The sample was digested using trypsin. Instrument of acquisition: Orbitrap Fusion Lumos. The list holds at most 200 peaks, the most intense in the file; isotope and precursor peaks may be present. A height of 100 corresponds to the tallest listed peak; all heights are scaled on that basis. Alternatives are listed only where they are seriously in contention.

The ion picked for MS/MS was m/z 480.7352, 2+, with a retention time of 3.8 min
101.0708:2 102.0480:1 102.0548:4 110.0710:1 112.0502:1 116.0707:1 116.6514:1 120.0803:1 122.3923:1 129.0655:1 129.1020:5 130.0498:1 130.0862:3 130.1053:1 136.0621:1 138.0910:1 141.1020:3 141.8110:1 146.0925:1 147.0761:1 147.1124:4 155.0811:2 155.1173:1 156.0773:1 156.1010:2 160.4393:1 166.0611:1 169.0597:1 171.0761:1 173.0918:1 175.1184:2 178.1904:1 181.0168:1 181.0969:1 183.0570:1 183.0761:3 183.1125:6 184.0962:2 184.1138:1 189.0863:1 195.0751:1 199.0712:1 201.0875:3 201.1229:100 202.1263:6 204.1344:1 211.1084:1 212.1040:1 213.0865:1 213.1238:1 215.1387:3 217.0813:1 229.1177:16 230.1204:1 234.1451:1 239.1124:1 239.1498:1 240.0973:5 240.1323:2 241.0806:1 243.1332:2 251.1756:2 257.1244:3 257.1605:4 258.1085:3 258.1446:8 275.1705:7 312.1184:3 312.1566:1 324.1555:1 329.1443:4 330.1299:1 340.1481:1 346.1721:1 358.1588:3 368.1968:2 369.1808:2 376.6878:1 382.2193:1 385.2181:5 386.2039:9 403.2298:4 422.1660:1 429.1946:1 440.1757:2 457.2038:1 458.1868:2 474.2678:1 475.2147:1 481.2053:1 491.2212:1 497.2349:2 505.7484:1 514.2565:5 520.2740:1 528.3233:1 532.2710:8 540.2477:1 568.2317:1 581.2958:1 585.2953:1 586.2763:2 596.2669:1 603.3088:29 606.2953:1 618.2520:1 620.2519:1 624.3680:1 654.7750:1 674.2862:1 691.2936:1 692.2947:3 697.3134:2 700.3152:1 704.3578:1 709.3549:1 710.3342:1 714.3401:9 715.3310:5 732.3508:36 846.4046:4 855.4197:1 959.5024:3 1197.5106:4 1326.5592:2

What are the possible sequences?
DLEAEQQK (high)

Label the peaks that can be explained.
- imm. Q, 101.0708
- imm. E, 102.0548
- y1-H2O, 129.1020
- y1-NH3, 130.0862
- y1-H2O isotope, 130.1053
- y1, 147.1124
- int. EA-CO, 173.0918
- int. EA-H2O, 183.0761
- int. EA, 201.0875
- a2, 201.1229
- a2 isotope, 202.1263
- b2-H2O, 211.1084
- int. LE-CO, 215.1387
- b2, 229.1177
- b2 isotope, 230.1204
- int. EQ-H2O, 240.0973
- int. LE, 243.1332
- int. QQ, 257.1244
- y2-H2O, 257.1605
- int. EQ, 258.1085
- y2-NH3, 258.1446
- y2, 275.1705
- int. EAE-H2O, 312.1184
- int. AEQ, 329.1443
- int. EAE, 330.1299
- b3-H2O, 340.1481
- b3, 358.1588
- y3-H2O, 385.2181
- y3-NH3, 386.2039
- y3, 403.2298
- b4, 429.1946
- int. AEQQ, 457.2038
- int. EAEQ, 458.1868
- y4-H2O, 514.2565
- y4, 532.2710
- y5-H2O, 585.2953
- y5-NH3, 586.2763
- y5, 603.3088
- y6-H2O, 714.3401
- y6, 732.3508